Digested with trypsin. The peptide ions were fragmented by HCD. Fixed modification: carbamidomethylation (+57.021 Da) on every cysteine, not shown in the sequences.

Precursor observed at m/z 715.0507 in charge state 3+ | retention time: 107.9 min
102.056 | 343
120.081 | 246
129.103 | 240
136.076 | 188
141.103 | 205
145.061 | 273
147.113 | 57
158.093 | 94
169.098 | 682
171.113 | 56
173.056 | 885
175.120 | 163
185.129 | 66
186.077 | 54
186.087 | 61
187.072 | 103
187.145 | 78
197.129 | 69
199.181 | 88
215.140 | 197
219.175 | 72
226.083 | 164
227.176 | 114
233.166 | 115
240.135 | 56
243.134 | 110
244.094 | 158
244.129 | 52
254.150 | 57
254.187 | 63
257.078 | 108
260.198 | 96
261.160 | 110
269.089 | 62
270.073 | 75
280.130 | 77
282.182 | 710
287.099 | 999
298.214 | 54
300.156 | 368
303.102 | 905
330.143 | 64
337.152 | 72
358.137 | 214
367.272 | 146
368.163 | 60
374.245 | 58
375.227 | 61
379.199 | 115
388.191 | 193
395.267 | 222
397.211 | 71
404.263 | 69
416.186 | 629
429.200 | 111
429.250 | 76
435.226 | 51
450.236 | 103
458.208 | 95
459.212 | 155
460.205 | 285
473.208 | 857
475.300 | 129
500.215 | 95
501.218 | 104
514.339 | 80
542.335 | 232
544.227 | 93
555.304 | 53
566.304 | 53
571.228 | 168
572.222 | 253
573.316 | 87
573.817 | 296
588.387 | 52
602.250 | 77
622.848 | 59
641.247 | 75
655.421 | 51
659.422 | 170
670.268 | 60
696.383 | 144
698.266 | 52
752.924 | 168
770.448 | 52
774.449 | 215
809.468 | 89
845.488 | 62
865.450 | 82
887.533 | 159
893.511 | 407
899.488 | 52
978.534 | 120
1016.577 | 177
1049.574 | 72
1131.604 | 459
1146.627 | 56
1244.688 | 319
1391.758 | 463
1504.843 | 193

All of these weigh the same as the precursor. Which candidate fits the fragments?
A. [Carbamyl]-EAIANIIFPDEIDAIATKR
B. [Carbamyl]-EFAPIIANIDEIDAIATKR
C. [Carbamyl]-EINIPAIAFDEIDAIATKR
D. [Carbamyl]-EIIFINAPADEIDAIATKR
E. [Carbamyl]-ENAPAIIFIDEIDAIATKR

Option: E; peptide: [Carbamyl]-ENAPAIIFIDEIDAIATKR. Matched b and y ions: 12 for A, 13 for B, 11 for C, 11 for D and 21 for E.

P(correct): 99%
Annotation: 102.056 (E immonium), 120.081 (F immonium), 145.061 (a1), 158.093 (y1-NH3), 173.056 (b1), 175.120 (y1), 240.135 (int APA), 269.089 (b2-H2O), 270.073 (b2-NH3), 282.182 (int PAI), 287.099 (b2), 298.214 (int AII), 300.156 (int IDA), 330.143 (a3), 358.137 (b3), 374.245 (int IIF), 395.267 (int PAII), 404.263 (y3), 429.200 (int EIDA), 475.300 (y4), 542.335 (int PAIIF), 566.304 (y10^2), 588.387 (y5), 622.848 (y11^2), 655.421 (int PAIIFI), 659.422 (y6), 696.383 (y12^2), 752.924 (y13^2), 774.449 (y7), 809.468 (y14^2), 887.533 (y8), 893.511 (y16^2), 1016.577 (y9), 1131.604 (y10), 1244.688 (y11), 1391.758 (y12), 1504.843 (y13)